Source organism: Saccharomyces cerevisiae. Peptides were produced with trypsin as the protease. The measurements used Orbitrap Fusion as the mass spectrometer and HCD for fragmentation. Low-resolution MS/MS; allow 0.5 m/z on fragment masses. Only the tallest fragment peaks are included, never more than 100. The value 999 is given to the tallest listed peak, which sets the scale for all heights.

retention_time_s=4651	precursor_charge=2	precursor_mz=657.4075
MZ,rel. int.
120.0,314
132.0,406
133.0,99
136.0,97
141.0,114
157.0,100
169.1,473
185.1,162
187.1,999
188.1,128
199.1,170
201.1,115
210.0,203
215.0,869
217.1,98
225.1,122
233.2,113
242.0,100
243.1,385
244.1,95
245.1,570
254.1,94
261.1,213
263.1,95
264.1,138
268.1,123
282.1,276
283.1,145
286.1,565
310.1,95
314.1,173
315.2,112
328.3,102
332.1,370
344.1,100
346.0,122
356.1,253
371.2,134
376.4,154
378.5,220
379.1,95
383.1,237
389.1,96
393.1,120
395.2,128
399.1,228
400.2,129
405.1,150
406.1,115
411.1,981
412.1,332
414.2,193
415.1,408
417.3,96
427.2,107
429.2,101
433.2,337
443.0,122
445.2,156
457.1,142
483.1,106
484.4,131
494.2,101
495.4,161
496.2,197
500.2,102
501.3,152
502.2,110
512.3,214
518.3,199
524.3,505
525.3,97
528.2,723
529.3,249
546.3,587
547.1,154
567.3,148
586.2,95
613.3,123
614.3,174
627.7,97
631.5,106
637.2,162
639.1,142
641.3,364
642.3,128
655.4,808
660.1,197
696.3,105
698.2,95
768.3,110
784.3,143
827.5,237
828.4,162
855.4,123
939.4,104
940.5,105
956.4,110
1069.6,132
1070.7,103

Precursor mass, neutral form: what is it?
That works out to 1312.800 Da: (m/z − 1.00728) × 2.

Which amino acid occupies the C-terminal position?
Residue: leucine or isoleucine (L/I).

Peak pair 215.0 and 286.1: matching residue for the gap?
With a residue mass of 71.0, alanine (A) matches the gap of 71.1.

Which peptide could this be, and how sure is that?
TLAFLIPAIELL
Match confidence: 0.99

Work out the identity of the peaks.
132.0 (y1 +L), 245.1 (y2 +L), 655.4 (y6), 215.0 (b2 +TL), 286.1 (b3 +A), 433.2 (b4 +F), 546.3 (b5 +L), 827.5 (b8 +IPA), 940.5 (b9 +I), 1069.6 (b10 +E), 356.1 (y3-H2O), 268.1 (b3-H2O), 415.1 (b4-H2O), 528.2 (b5-H2O), 641.3 (b6-H2O), 187.1 (a2), 518.3 (a5), 120.0 (F immonium), 529.3 (b5-H2O iso1), 547.1 (b5 iso1), 642.3 (b6-H2O iso1), 828.4 (b8 iso1), 1070.7 (b10 iso1)

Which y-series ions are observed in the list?
y1, y2 and y6.

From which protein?
ATP-dependent RNA helicase HAS1 (HAS1, Q03532), residues 93 to 104.

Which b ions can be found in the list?
b2, b3, b4, b5, b8, b9 and b10.